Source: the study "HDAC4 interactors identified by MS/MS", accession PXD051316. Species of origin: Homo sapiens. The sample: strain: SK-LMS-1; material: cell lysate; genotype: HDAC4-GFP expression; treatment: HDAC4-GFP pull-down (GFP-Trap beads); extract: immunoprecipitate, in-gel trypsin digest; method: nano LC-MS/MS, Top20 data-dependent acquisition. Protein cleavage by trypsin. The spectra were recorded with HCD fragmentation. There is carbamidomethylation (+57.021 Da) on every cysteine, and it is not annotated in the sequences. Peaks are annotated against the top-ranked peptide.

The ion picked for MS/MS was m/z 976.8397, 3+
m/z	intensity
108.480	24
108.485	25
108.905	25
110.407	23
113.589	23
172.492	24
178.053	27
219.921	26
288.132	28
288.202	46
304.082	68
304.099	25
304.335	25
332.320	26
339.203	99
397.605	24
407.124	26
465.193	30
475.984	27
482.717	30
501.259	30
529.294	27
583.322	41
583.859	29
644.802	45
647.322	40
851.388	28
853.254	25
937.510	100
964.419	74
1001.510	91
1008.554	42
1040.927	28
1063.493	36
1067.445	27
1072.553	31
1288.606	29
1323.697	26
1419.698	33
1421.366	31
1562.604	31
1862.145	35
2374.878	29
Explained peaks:
288.202  y2
647.322  y5
1001.510  y9
501.259  y9 2+
1072.553  y10
465.193  b4
964.419  b9
482.717  b9 2+
1063.493  b10
1419.698  b14
583.322  y5-CH4SO
937.510  y9-CH4SO
1008.554  y10-CH4SO
1288.606  b13-H2O
644.802  b13-H2O 2+
339.203  PLQ internal
Suggested sequence: VN[-17.0265]HMPSTVDVATALPLQVAPSAVPM[+15.9949]DLR (unlikely)